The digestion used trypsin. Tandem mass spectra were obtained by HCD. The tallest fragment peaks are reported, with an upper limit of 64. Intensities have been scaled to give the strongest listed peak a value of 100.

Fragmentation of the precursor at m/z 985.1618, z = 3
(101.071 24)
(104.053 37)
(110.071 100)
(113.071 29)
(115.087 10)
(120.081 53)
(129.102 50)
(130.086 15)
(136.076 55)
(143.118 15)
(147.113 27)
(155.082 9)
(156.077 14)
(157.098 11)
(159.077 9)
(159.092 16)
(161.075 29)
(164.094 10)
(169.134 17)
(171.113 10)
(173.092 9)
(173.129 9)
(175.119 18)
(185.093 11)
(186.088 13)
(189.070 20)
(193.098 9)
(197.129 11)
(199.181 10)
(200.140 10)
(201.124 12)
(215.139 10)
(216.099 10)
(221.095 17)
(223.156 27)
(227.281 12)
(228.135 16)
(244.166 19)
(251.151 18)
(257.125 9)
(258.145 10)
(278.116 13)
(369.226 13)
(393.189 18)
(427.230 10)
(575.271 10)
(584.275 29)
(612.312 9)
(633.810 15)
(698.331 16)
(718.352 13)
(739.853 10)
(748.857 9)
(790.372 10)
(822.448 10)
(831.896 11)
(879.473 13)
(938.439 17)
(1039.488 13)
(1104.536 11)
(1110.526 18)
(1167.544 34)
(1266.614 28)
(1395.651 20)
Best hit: TPGHPEVGYTAGVETTTGPLGQGIANAVGMA
Match probability: 0.90
Mods: none; Molecular formula: C127H201N35O44S; Monoisotopic mass: 2952.4287 Da; Measured neutral mass: 2952.464 Da
Peak annotations:
101.07 → immonium Q
104.05 → immonium M
110.07 → immonium H
129.10 → VG-CO internal
136.08 → immonium Y
155.08 → PG internal
157.10 → VG internal
159.08 → TG internal
161.08 → GM-CO internal
171.11 → a2
173.09 → TA internal
186.09 → GQ internal
189.07 → GM internal
221.10 → y2
228.14 → a3
257.13 → ANA internal
278.12 → y3
393.19 → b4
575.27 → b12-H2O^2
584.28 → b12^2
633.81 → b13^2
698.33 → b14^2
718.35 → b7
739.85 → b15-H2O^2
748.86 → b15^2
790.37 → b16-H2O^2
938.44 → b9
1039.49 → b10
1104.54 → b23^2
1110.53 → b11
1167.54 → b12
1266.61 → b13
1395.65 → b14